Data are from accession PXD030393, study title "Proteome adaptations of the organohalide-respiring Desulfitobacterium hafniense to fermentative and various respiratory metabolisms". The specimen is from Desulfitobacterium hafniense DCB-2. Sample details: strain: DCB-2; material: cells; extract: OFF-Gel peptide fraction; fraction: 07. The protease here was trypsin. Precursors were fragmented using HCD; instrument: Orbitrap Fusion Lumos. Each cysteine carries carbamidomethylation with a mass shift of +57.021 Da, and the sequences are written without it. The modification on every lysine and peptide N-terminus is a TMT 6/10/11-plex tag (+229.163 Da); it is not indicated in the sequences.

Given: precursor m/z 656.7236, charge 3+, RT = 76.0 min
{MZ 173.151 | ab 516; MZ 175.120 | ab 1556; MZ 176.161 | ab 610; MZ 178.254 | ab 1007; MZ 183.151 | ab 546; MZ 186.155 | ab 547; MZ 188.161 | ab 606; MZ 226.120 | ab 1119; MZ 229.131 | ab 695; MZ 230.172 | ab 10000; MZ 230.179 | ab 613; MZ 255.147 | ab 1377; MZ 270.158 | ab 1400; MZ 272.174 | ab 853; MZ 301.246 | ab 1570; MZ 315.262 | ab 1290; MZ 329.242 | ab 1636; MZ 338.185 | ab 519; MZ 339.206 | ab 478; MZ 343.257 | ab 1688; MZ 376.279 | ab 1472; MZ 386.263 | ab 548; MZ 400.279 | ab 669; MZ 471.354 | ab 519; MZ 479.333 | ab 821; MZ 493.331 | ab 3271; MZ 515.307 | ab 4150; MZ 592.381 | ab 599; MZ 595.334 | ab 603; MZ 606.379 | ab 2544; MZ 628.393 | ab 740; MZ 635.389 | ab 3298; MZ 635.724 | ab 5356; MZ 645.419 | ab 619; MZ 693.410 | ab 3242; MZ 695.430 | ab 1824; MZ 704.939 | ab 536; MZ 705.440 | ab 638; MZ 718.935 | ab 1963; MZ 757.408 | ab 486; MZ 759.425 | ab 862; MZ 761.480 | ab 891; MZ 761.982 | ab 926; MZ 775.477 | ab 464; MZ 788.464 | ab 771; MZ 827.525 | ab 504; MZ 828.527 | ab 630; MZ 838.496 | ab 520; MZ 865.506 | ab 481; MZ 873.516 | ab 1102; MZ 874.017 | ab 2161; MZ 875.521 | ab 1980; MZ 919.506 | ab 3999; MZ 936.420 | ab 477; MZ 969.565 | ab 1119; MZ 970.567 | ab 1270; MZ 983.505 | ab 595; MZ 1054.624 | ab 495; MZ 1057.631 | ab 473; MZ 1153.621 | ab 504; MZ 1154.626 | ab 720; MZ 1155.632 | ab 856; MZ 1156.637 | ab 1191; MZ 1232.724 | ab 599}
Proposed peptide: VADLKPEPQIM[Oxidation]PR
Estimated confidence: 99%
PTMs: oxidation on M11; Formula: C82[13C]8H152N20[15N]2O24S; Theoretical neutral mass: 1967.1280 Da; Error: +10.7 ppm; Explained intensity: 56%; Backbone bonds with an ion: 10 of 12; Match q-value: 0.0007; Protein: FAD dependent oxidoreductase (Dhaf_0834, B8FX11); Location: 76-88; Neutral mass: 1967.149 Da
Fragment annotation: y1 (175.12); tag ion (230.17); y2-NH3 (255.15); y2 (272.17); a1 (301.25); b1 (329.24); internal PQI (339.21); b2 (400.28); b5^2 (493.33); b3 (515.31); b7^2 (606.38); b4 (628.39); precursor-CH4SO^3 (635.39); precursor-CH4SO^3 isotope (635.72); y6-CH4SO (693.41); b9^2 (718.94); y6 (757.41); b10^2 (775.48); y8-CH4SO (919.51); y8 (983.51)